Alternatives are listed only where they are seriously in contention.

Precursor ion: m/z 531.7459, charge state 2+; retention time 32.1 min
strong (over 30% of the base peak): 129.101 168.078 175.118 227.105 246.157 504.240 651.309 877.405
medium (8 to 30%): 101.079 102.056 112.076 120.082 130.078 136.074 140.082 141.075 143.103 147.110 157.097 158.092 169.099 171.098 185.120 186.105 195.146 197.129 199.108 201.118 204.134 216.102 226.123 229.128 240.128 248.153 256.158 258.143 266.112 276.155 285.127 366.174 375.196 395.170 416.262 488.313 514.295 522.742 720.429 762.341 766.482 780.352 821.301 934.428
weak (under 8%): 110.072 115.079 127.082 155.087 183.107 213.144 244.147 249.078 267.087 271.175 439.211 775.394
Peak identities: 175.118 y1 | 246.157 y2 | 375.196 y3 | 504.240 y4 | 651.309 y5 | 780.352 y6 | 877.405 y7 | 439.211 y7++ | 934.428 y8 | 229.128 y2-NH3 | 762.341 y6-H2O | 168.078 b2-H2O | 266.112 b3-NH3 | 158.092 a2 | 522.742 prec-H2O++ | 102.056 E immonium | 120.082 F immonium
Best hit: QGPEFEEAR
Probability: 0.99
Precursor error: -0.5 ppm | Matched intensity: 38% | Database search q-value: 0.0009 | Protein match: Tubulin-specific chaperone A (LOC102586133, M1BIV0) | Protein positions: 90-98 | Organism: Solanum tuberosum | Stretches of unproven order: none

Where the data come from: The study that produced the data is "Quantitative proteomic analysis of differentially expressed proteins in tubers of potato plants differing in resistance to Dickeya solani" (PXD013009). The analysed material came from Solanum tuberosum. The study compares tuber proteomes of potato cultivars and diploid Solanum hybrid clones that are highly resistant or susceptible to the soft-rot bacterium Dickeya solani. Tubers were wounded and inoculated with bacteria, mock-inoculated with water, or left intact, and sampled 8 hours later for label-free proteomics. Recorded for this sample: material: tuber tissue. Peptides were produced with trypsin as the protease. Acquired on Q Exactive.